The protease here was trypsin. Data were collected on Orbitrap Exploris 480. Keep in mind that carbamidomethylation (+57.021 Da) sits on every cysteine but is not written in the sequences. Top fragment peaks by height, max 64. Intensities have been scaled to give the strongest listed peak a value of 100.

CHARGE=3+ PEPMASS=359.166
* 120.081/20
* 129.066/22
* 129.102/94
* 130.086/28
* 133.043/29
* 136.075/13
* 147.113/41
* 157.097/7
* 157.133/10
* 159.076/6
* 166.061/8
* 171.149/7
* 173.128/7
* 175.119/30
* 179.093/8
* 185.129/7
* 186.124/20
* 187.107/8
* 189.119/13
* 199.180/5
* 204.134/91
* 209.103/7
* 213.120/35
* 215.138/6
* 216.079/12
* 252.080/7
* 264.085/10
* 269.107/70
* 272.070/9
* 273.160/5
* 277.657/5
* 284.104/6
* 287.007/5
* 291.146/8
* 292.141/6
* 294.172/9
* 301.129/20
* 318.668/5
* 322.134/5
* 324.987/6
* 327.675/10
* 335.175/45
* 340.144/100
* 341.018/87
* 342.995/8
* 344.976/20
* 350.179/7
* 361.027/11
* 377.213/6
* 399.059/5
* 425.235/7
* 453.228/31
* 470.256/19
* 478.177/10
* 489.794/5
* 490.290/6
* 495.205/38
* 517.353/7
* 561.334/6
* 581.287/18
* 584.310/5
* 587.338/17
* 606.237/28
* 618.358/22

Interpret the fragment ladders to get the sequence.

The precursor is at m/z 359.166, its charge is 3+, and its neutral mass is 1074.476 Da.

We read the y series from the C-terminus, starting from water plus a proton (19.018):
y1 147.113: +128.095 = K
y2 204.134: +57.021 = G
y3 335.175: +131.041 = M
y4 495.205: +160.030 = C(+57.02)
Mass difference, last y ion to MH+: 580.28 = a gap that this step does not resolve

The b ladder begins at 1.007 (a proton) and is read from the N-terminus:
b2 269.107: +268.100 = a gap (could be H + M, in either order)
b3 340.144: +71.037 = A
b4 453.228: +113.084 = L/I
b5 581.287: +128.059 = Q

These steps get as far as {268.100}ALQCMGK, leaving the gaps open. L = Leu or Ile.

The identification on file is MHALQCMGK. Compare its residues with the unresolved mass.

Gap 268.100 -> MH (268.099)
Its calculated mass is 1074.477 Da, and the precursor gives 1074.476.

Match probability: 0.99
What each peak is: 147.113: y1, 204.134: y2, 335.175: y3, 495.205: y4, 269.107: b2, 340.144: b3, 453.228: b4, 581.287: b5, 291.146: b5++, 129.102: y1-H2O, 130.086: y1-NH3, 186.124: y2-H2O, 187.107: y2-NH3, 478.177: y4-NH3, 606.237: y5-NH3, 322.134: b3-H2O, 425.235: a4, 157.133: internal-AL-CO, 185.129: internal-AL, 209.103: internal-HA, 133.043: immonium C(cam)